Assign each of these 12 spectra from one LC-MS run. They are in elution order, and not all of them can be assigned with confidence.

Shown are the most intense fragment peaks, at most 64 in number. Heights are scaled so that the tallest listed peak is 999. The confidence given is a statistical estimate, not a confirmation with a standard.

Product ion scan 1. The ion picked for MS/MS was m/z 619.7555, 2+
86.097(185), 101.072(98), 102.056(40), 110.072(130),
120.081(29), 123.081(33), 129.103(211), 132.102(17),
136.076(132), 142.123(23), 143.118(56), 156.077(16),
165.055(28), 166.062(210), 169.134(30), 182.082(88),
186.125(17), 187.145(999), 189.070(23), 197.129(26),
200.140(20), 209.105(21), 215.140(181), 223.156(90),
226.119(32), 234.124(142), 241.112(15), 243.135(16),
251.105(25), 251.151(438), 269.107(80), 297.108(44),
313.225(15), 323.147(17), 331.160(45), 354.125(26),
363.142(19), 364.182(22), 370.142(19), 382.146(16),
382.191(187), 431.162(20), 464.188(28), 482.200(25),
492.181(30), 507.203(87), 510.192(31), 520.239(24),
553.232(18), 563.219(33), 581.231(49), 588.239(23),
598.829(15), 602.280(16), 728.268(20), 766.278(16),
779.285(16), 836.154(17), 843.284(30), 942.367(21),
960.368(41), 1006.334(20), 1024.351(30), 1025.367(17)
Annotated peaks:
182.082 y1 +Y
297.108 y2 +D
766.278 y6
1024.351 y8 +EE
215.140 b2 +TL
588.239 y5-CH4SO
960.368 y8-CH4SO
197.129 b2-H2O
187.145 a2
209.105 int HA
243.135 int LE
323.147 int NHA
510.192 int EENH
86.097 immonium L/I
102.056 immonium E
110.072 immonium H
136.076 immonium Y
First choice: TLEENHAM(ox)DY (low)
Precursor neutral mass: 1237.496 Da

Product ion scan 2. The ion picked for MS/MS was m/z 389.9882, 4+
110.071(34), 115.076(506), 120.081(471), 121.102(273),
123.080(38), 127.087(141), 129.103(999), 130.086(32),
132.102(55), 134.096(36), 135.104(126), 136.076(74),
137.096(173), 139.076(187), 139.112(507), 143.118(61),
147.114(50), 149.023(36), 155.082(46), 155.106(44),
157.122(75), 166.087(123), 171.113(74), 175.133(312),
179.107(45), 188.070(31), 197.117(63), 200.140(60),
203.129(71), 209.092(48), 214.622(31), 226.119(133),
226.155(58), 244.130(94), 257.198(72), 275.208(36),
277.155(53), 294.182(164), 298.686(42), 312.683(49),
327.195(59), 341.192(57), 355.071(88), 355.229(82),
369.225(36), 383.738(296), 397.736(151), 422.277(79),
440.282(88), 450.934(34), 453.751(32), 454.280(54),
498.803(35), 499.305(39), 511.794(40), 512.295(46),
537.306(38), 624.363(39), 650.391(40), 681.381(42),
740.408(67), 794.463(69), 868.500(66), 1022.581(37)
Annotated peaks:
166.087 y1 +F
294.182 y2 +K
422.277 y3 +K
537.306 y4 +D
650.391 y5 +L
171.113 b2 +LG
794.463 b8
397.736 b8++
454.280 b9++ +I
277.155 y2-NH3
203.129 y3-NH3++
143.118 a2
624.363 int PKGRNA
120.081 immonium F
First choice: LGPKGRNAILDKKF (very high)
Mods: none
Mass error: +2.5 ppm
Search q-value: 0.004
Precursor neutral mass: 1555.924 Da

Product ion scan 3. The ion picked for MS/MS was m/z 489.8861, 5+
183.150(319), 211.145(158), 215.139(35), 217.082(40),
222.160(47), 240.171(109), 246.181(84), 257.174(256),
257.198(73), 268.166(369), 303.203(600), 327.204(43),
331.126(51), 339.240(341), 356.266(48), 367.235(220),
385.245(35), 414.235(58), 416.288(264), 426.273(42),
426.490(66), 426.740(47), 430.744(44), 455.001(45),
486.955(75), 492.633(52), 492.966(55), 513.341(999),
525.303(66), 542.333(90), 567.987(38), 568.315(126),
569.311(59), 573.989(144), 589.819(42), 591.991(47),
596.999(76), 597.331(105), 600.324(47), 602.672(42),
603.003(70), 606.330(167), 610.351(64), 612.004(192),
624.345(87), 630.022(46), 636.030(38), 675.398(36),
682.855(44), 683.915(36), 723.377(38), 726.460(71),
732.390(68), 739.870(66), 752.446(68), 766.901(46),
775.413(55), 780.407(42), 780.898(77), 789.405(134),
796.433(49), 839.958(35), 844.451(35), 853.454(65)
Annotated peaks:
246.181 y2 +VK
303.203 y3 +G
416.288 y4 +I
513.341 y5 +P
257.174 y5++
726.460 y7 +NV
257.198 b2 +KK
356.266 b3 +V
542.333 b5 +AD
683.915 b12++
752.446 b13++ +H
573.989 b15+++ +TD
612.004 b16+++ +N
240.171 b2-NH3
339.240 b3-NH3
525.303 b5-NH3
327.204 b6-NH3++
675.398 b12-NH3++
183.150 int PI-CO
211.145 int PI
217.082 int TD
268.166 int PIG
331.126 int TDN
367.235 int VPIG
414.235 int KVAD
First choice: KKVADKQIRIEGHTDNVPIGVK (very high)
Mods: none
Mass error: +3.2 ppm
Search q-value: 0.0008
Precursor neutral mass: 2444.394 Da

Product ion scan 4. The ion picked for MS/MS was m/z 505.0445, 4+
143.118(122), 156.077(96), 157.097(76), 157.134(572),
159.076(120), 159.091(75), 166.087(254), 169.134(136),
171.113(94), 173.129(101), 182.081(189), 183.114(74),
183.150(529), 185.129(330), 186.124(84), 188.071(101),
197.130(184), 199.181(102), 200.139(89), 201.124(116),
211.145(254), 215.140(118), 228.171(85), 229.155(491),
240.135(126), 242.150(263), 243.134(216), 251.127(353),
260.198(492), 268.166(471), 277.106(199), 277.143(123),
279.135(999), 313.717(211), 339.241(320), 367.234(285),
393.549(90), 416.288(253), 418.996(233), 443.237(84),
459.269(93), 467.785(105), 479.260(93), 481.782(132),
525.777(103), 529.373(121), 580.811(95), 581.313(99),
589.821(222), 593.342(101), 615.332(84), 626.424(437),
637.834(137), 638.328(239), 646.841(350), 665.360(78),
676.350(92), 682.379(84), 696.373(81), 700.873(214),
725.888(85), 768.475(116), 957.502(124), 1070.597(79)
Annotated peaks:
260.198 y2 +KL
416.288 y4 +GV
529.373 y5 +I
626.424 y6 +P
313.717 y6++
768.475 b6
481.782 b8++ +GH
589.821 b10++ +TD
393.549 b10+++
646.841 b11++ +N
696.373 b12++ +V
240.135 b2-NH3
580.811 b10-H2O++
637.834 b11-H2O++
638.328 b11-NH3++
268.166 int PIG
367.234 int VPIG
581.313 b10-H2O++ 13C
First choice: KQIRIEGHTDNVPIGVKL (high)
Mods: none
Mass error: +0.4 ppm
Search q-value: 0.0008
Precursor neutral mass: 2016.149 Da

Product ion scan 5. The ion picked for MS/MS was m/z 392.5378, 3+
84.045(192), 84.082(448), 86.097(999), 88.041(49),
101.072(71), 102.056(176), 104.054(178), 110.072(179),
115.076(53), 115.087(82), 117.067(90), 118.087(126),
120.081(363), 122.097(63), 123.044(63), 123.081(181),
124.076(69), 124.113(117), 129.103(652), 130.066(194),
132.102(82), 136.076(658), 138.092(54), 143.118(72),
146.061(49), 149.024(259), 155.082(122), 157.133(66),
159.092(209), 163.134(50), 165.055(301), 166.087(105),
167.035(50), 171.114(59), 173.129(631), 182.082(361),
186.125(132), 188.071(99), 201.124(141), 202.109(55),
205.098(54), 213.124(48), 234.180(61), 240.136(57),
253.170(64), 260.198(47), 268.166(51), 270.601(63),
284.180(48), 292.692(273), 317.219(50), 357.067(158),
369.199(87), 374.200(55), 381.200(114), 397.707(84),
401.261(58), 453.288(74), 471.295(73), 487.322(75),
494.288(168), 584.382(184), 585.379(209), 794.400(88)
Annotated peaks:
182.082 y1 +Y
381.200 b3 +RSH
494.288 b4 +L
369.199 b6++ +WG
794.400 b7 +G
397.707 b7++
86.097 immonium L/I
110.072 immonium H
136.076 immonium Y
159.092 immonium W
First choice: RSHLWGGVTY (high)
Mods: none
Mass error: +2.7 ppm
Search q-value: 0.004
Precursor neutral mass: 1174.592 Da

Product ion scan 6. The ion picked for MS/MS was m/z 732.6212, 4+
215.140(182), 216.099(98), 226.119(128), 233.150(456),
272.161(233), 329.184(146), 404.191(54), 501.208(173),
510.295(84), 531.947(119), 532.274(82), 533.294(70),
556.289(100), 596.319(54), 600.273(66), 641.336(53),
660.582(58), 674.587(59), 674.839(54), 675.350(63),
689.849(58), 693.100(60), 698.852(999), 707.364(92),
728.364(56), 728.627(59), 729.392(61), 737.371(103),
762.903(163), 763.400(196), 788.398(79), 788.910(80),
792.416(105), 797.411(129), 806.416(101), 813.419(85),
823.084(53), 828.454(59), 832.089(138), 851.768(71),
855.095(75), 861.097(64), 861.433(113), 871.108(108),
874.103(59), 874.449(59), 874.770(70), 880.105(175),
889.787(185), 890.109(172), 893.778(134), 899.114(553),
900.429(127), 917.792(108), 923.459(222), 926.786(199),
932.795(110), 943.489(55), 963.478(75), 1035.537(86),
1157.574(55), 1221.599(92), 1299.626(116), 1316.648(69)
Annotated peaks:
233.150 y2 +TL
1316.648 y14
675.350 y28++++
501.208 b4
600.273 b5 +V
556.289 b11++
641.336 b13++ +GL
698.852 b14++ +D
762.903 b15++ +K
806.416 b16++ +S
737.371 b21+++
832.089 b25+++
861.097 b26+++ +S
880.105 b27+++ +G
899.114 b28+++ +G
932.795 b29+++ +T
215.140 y2-H2O
272.161 y3-H2O
329.184 y4-H2O
1299.626 y14-NH3
689.849 b14-H2O++
797.411 b16-H2O++
728.364 prec-NH3++++
216.099 int AGS
763.400 b15++ 13C
861.433 b26+++ 13C
First choice: (fo)-SNRDVAGGGLRGLDKSPSEERVGAGSGGTL (very low) / S(fo)NRDVAGGGLRGLDKSPSEERVGAGSGGTL (very low)
Precursor neutral mass: 2926.456 Da

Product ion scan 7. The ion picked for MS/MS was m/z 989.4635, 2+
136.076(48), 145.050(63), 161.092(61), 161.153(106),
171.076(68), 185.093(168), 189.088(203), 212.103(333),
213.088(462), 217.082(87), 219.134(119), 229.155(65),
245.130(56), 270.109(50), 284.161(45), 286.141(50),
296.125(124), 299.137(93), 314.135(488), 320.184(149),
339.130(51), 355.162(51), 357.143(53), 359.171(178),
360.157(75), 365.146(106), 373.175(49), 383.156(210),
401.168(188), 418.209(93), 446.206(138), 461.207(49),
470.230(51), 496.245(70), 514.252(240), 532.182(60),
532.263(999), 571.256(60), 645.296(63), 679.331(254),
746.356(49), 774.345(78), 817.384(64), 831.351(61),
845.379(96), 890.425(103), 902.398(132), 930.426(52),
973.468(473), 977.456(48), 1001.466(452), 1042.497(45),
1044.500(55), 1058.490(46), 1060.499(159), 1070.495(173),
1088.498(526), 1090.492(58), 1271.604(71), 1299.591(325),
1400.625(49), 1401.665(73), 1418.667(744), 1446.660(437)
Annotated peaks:
219.134 y2 +SL
320.184 y3 +T
532.263 y5 +PD
679.331 y6 +F
890.425 y8 +PN
977.456 y9 +S
645.296 b7
774.345 b8 +E
845.379 b9 +A
902.398 b10 +G
1001.466 b11 +V
1088.498 b12 +S
1299.591 b14 +PN
1446.660 b15 +F
514.252 y5-H2O
1070.495 b12-H2O
817.384 a9
973.468 a11
1060.499 a12
1271.604 a14
1418.667 a15
161.092 int TS-CO
171.076 int TS-H2O
185.093 int SP
189.088 int TS
212.103 int PN
213.088 int PD
217.082 int SE
245.130 int FP
284.161 int VSP
296.125 int PDT-H2O
299.137 int SPN
314.135 int PDT
359.171 int PNF
360.157 int FPD
401.168 int PDTS
446.206 int SPNF
461.207 int FPDT
571.256 int PNFPD
First choice: ASGSEGREAGVSPNFPDTSL (very high)
Mods: none
Mass error: +2.5 ppm
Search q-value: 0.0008
Precursor neutral mass: 1976.912 Da

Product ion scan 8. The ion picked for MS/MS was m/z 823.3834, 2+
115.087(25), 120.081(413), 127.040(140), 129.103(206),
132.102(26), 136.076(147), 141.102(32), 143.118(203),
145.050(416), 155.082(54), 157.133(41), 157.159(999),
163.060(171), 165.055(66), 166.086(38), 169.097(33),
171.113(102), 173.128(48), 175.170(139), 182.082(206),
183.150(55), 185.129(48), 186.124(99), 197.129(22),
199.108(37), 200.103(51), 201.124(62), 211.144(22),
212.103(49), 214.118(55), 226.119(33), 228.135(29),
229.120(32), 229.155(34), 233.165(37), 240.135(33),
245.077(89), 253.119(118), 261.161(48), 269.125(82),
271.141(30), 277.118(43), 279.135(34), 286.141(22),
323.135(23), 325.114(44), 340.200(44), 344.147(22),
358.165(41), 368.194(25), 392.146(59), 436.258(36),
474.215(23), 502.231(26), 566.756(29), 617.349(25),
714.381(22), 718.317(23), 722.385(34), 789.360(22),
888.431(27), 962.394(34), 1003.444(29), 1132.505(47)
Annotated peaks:
182.082 y1 +Y
253.119 y2 +A
171.113 b2 +AV
286.141 b3 +D
789.360 b7
888.431 b8 +V
1003.444 b9 +D
502.231 b9++
1132.505 b10 +E
566.756 b10++
143.118 a2
344.147 int VDE
392.146 int DEF
120.081 immonium F
136.076 immonium Y
First choice: AVDNKM(ox)NVDEFLAY selected as M+1 (high)
Mods: oxidation on M6
Precursor neutral mass: 1644.752 Da (M+1 peak)

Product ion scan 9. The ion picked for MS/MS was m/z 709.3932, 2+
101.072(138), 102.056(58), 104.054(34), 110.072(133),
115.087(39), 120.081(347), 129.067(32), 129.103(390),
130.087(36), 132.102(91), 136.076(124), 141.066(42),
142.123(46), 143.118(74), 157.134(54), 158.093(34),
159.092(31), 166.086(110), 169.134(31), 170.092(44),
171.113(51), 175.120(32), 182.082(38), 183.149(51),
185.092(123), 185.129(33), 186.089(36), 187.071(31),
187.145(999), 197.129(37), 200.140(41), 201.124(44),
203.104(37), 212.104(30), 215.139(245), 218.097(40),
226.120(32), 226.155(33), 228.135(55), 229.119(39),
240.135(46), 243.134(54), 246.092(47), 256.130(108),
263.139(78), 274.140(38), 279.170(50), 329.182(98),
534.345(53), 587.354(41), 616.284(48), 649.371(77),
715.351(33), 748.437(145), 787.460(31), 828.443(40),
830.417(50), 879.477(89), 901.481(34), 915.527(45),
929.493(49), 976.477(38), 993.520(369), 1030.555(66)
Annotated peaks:
132.102 y1 +L
587.354 y5
787.460 y7 +SI
915.527 y8 +Q
1030.555 y9 +D
203.104 b2 +TT
274.140 b3 +A
830.417 b8
243.134 y2-H2O
185.092 b2-H2O
256.130 b3-H2O
101.072 immonium Q
102.056 immonium E
First choice: TTALDQSIGRLEL selected as M+1 (high)
Mods: none
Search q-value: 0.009
Precursor neutral mass: 1416.772 Da (M+1 peak)

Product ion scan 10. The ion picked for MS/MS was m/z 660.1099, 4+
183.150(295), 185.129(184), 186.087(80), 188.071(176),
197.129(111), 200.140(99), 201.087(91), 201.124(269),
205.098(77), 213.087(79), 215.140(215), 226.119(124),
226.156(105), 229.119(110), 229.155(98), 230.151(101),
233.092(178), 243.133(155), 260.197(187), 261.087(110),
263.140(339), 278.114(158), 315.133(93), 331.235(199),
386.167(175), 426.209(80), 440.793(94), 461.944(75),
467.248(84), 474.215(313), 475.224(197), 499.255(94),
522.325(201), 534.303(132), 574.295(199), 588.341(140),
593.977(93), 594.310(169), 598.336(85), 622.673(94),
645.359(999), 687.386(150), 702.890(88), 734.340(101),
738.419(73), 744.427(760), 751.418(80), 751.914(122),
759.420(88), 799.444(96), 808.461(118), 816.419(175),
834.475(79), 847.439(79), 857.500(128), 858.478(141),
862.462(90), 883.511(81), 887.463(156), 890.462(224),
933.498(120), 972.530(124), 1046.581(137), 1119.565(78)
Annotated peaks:
260.197 y2 +LK
331.235 y3 +A
588.341 y6 +GAE
645.359 y7 +G
744.427 y8 +V
857.500 y9 +I
972.530 y10 +D
1119.565 y11 +M(ox)
278.114 b2 +YN
862.462 b7
933.498 b8 +A
467.248 b8++
1046.581 b9 +I
702.890 b12++ +TKE
759.420 b13++ +L
890.462 b15++ +M(ox)D
593.977 b15+++
261.087 b2-NH3
186.087 int GGA
315.133 int GGAE
475.224 int M(ox)DIV
594.310 b15+++ 13C
First choice: YNKTRQAAITKELM(ox)DIVGGAEALK selected as M+1 (very high)
Mods: oxidation on M14
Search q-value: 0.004
Precursor neutral mass: 2636.410 Da (M+1 peak)

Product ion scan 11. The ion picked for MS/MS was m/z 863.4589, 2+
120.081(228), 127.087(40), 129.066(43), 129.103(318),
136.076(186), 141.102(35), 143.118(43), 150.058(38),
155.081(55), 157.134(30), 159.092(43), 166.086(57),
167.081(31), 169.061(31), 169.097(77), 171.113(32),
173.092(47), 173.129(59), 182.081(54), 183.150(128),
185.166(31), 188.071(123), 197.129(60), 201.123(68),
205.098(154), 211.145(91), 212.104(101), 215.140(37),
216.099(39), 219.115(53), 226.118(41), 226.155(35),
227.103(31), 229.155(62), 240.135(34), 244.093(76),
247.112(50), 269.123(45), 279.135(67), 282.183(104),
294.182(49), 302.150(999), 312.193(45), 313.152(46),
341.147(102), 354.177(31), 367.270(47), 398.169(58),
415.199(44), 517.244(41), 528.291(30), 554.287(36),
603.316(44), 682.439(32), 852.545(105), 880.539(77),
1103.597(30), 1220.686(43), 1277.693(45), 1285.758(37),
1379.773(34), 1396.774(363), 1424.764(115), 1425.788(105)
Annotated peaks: nothing assigned
First choice: none found
Precursor neutral mass: 1724.903 Da

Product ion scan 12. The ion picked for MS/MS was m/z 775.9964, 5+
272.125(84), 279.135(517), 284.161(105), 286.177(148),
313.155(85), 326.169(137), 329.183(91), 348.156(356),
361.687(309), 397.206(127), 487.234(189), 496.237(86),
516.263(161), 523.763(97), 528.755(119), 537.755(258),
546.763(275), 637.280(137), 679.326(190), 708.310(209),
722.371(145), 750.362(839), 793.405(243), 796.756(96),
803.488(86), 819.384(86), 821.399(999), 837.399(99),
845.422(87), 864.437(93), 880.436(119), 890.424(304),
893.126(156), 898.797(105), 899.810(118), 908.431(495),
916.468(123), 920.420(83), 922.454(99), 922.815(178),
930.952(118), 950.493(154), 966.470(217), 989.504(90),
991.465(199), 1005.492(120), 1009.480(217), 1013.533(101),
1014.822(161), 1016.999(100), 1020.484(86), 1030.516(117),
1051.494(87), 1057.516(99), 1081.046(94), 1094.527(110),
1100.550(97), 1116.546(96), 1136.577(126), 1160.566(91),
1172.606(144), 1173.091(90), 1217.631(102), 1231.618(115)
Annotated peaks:
898.797 y24+++
516.263 b4
679.326 b5 +Y
750.362 b6 +A
821.399 b7 +A
908.431 b8 +S
1009.480 b9 +T
1051.494 b19++
286.177 y3-H2O
890.424 b8-H2O
991.465 b9-H2O
496.237 b9-H2O++
546.763 b10-H2O++
722.371 a6
793.405 a7
880.436 a8
First choice: LMRDYAASTTAGDFTRNTEEQNVERAIKTVTTATL selected as M+1 (low)
Precursor neutral mass: 3874.946 Da (M+1 peak)

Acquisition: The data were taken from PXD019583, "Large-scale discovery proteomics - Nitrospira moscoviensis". The analysed material came from Nitrospira moscoviensis. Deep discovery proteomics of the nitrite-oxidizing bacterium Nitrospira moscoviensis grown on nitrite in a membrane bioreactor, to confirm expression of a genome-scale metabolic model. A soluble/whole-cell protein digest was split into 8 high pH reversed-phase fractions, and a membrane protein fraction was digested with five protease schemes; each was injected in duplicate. Recorded for this sample: strain: M-1; genome: NZ_CP011801.1; material: cells; medium: NOB mineral salts medium with nitrite; setting: membrane bioreactor, steady state; extract: membrane protein fraction (DDM solubilised). Proteolytic enzyme: chymotrypsin. MS instrument: Q Exactive.